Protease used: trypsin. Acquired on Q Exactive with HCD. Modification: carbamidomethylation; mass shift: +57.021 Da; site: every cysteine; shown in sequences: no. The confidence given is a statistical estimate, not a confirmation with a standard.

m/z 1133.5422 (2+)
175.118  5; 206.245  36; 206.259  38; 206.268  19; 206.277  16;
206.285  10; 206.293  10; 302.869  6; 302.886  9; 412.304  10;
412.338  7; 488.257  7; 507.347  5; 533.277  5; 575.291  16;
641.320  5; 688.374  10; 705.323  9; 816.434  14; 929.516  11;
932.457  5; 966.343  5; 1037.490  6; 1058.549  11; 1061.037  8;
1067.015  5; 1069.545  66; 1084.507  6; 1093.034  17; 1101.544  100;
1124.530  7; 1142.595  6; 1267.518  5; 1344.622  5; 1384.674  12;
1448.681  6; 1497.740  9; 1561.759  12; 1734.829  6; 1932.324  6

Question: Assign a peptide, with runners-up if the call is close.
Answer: KKM[Oxidation]EGDLNEM[Oxidation]EIQLSQANR, 0.99

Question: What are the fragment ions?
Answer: y1 (175.12); y4 (488.26); b4 (533.28); y5 (575.29); y6 (688.37); b6 (705.32); y7 (816.43); y8 (929.52); b8 (932.46); b18-H2O^2+ (1037.49); y9 (1058.55); precursor-CH4SO^2+ (1101.54); precursor-H2O^2+ (1124.53); y12-CH4SO (1384.67); y12 (1448.68); y13 (1561.76)

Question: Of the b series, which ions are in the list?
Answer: b4, b6 and b8.

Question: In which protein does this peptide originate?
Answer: Myosin-6 (Myh6, Q02566), residues 1618 to 1636; the same sequence is also encoded elsewhere (other genes: 1).

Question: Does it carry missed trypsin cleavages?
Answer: The peptide has 2, after K1 and K2.

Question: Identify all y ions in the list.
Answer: y1, y4, y5, y6, y7, y8, y9, y12 and y13.